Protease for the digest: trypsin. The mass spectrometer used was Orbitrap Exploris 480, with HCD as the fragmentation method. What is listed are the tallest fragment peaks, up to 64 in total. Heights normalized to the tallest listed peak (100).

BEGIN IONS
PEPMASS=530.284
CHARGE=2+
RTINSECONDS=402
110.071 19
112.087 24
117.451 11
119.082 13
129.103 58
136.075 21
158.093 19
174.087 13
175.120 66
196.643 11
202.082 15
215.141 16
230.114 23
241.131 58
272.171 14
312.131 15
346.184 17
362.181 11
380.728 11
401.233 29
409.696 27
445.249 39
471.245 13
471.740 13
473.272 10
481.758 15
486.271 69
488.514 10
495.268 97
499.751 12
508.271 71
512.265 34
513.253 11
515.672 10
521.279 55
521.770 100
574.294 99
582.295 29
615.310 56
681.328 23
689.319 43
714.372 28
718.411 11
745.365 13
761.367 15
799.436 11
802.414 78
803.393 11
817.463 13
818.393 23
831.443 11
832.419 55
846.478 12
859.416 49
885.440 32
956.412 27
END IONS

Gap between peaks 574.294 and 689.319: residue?
The step is 115.025; aspartate (D) has residue mass 115.027 and matches it.

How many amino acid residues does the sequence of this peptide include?
9 residues.

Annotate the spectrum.
175.120: y1 +R
346.184: y3 +GN
445.249: y4 +V
574.294: y5 +E
689.319: y6 +D
802.414: y7 +I
486.271: b4
615.310: b5 +E
714.372: b6 +V
885.440: b8 +GN
158.093: y1-NH3
471.245: y8-NH3++
241.131: b2-NH3
521.279: parent-H2O++
521.770: parent-NH3++
112.087: imm. R-NH3

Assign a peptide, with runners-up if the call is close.
#1 TRIDEVGNR [99%]

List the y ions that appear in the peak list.
y1, y3, y4, y5, y6 and y7.

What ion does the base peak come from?
The signal at m/z 521.770 corresponds to parent-NH3++, namely the whole peptide after loss of ammonia.